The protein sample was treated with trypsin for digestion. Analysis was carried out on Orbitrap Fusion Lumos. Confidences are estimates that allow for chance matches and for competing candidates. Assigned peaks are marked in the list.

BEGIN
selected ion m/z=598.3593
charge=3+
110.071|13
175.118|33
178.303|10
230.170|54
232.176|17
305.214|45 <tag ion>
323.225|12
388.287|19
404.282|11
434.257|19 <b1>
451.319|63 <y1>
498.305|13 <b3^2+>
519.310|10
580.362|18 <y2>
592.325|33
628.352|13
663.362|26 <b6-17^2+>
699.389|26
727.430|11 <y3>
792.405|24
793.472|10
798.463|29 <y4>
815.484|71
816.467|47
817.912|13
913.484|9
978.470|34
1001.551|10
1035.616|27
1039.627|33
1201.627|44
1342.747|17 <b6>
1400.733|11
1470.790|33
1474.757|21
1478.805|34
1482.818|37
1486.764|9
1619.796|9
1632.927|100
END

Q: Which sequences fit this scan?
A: [TMTpro]-EK[TMTpro]EAFEK[TMTpro] [99%]

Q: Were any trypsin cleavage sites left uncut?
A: 1 missed, following K2.

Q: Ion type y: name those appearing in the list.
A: y1, y2, y3 and y4.